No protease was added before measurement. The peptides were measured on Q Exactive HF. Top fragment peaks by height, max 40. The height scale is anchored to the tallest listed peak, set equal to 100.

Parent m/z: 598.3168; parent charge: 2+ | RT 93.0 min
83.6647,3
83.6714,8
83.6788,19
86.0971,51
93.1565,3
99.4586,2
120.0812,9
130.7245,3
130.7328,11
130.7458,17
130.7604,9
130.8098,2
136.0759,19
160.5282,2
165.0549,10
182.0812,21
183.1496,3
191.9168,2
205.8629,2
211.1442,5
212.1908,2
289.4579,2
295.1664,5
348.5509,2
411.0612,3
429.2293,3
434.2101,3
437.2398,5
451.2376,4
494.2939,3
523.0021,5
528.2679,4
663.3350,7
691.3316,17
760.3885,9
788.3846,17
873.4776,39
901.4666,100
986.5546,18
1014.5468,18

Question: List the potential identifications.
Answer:
#1 GRWQYPLIY (very high, 99%)

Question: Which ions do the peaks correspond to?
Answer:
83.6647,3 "unassigned"
83.6714,8 "unassigned"
83.6788,19 "unassigned"
86.0971,51 "imm L/I"
93.1565,3 "unassigned"
99.4586,2 "unassigned"
120.0812,9 "unassigned"
130.7245,3 "unassigned"
130.7328,11 "unassigned"
130.7458,17 "unassigned"
130.7604,9 "unassigned"
130.8098,2 "unassigned"
136.0759,19 "imm Y"
160.5282,2 "unassigned"
165.0549,10 "unassigned"
182.0812,21 "y1"
183.1496,3 "int. PL-CO"
191.9168,2 "unassigned"
205.8629,2 "unassigned"
211.1442,5 "int. PL"
212.1908,2 "unassigned"
289.4579,2 "unassigned"
295.1664,5 "y2"
348.5509,2 "unassigned"
411.0612,3 "unassigned"
429.2293,3 "unassigned"
434.2101,3 "unassigned"
437.2398,5 "unassigned"
451.2376,4 "b7++"
494.2939,3 "unassigned"
523.0021,5 "unassigned"
528.2679,4 "b4"
663.3350,7 "a5"
691.3316,17 "b5"
760.3885,9 "a6"
788.3846,17 "b6"
873.4776,39 "a7"
901.4666,100 "b7"
986.5546,18 "a8"
1014.5468,18 "b8"

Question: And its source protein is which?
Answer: Sphingosine-1-phosphate phosphatase 1 (SGPP1, Q9BX95), residues 225 to 233.

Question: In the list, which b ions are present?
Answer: b4, b5, b6, b7 and b8.